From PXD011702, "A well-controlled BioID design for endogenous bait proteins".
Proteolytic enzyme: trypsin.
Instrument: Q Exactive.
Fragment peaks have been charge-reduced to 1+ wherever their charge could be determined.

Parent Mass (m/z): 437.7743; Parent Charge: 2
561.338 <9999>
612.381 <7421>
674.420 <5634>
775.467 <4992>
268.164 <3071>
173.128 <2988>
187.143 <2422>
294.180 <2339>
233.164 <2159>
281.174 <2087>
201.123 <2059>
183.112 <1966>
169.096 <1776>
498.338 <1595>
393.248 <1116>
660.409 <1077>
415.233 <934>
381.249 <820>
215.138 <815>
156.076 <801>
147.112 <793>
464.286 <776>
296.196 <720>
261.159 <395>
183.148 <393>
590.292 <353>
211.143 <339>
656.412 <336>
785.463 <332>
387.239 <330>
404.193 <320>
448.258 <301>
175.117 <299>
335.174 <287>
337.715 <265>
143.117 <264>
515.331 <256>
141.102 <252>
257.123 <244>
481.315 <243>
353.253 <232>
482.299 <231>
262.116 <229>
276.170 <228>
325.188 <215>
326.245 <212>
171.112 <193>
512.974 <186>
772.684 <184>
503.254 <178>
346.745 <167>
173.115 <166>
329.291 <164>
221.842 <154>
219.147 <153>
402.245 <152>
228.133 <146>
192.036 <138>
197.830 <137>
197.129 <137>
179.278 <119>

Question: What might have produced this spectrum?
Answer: VTLPAVFK
P(correct): 99%

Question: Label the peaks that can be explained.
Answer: internal-PA-CO = 141.102, internal-AV-CO = 143.117, y_1 = 147.112, internal-PA = 169.096, internal-AV = 171.112, a_2 = 173.128, b_2-H2O = 183.112, internal-LP-CO = 183.148, internal-TL-CO = 187.143, internal-TL-H2O = 197.129, b_2 = 201.123, internal-LP = 211.143, internal-TL = 215.138, internal-PAV = 268.164, y_2-H2O = 276.170, y_5^2 = 281.174, y_2 = 294.180, b_3-H2O = 296.196, y_6^2 = 337.715, internal-LPAV = 381.249, y_3 = 393.248, internal-PAVF = 415.233, y_4 = 464.286, b_5 = 482.299, y_5 = 561.338, y_6 = 674.420, y_7 = 775.467

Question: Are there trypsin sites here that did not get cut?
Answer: No.

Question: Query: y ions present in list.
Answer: y1, y2, y3, y4, y5, y6 and y7.

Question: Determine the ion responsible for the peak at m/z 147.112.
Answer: m/z 147.112, ion y_1, the last residue (K), charge 1+.

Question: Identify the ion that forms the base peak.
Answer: m/z 561.338: y_5, the last 5 residues (PAVFK), charge 1+.